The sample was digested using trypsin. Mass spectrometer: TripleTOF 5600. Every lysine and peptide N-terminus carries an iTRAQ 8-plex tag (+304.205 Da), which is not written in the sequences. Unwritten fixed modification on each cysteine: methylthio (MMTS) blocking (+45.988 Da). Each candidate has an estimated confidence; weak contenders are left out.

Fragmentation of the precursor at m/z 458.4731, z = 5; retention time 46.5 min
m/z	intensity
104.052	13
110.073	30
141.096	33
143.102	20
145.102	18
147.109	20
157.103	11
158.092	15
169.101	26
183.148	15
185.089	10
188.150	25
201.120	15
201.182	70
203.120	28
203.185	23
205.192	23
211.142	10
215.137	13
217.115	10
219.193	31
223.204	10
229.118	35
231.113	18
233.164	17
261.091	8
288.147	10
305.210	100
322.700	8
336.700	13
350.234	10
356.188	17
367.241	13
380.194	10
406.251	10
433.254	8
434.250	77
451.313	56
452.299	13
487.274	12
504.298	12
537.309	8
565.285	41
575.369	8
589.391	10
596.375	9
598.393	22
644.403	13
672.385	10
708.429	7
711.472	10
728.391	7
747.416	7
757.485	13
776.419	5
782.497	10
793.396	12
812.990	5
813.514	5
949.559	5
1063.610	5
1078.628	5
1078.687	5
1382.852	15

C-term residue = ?
Lysine, i.e. K.

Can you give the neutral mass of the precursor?
That works out to 2287.329 Da: (m/z − 1.00728) × 5.

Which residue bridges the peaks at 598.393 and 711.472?
Delta = 113.079; match: leucine or isoleucine (L/I) (residue mass 113.084).

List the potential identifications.
- EMVELPLRHPALFK (0.99)

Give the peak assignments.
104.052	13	M immonium
110.073	30	H immonium
141.096	33	unknown
143.102	20	unknown
145.102	18	unknown
147.109	20	unknown
157.103	11	unknown
158.092	15	unknown
169.101	26	unknown
183.148	15	unknown
185.089	10	unknown
188.150	25	unknown
201.120	15	unknown
201.182	70	unknown
203.120	28	unknown
203.185	23	unknown
205.192	23	unknown
211.142	10	unknown
215.137	13	unknown
217.115	10	unknown
219.193	31	unknown
223.204	10	unknown
229.118	35	unknown
231.113	18	unknown
233.164	17	unknown
261.091	8	unknown
288.147	10	unknown
305.210	100	intact tag
322.700	8	unknown
336.700	13	unknown
350.234	10	unknown
356.188	17	unknown
367.241	13	PLR internal
380.194	10	unknown
406.251	10	a1
433.254	8	unknown
434.250	77	b1
451.313	56	y1
452.299	13	unknown
487.274	12	unknown
504.298	12	PLRH internal
537.309	8	a2
565.285	41	b2
575.369	8	unknown
589.391	10	unknown
596.375	9	unknown
598.393	22	y2
644.403	13	unknown
672.385	10	PLRHPA internal
708.429	7	unknown
711.472	10	y3
728.391	7	unknown
747.416	7	unknown
757.485	13	unknown
776.419	5	unknown
782.497	10	y4
793.396	12	b4
812.990	5	y11(2+)
813.514	5	unknown
949.559	5	unknown
1063.610	5	unknown
1078.628	5	unknown
1078.687	5	unknown
1382.852	15	y9

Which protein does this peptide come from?
Transitional endoplasmic reticulum ATPase (VCP, P55072), residues 218 to 231.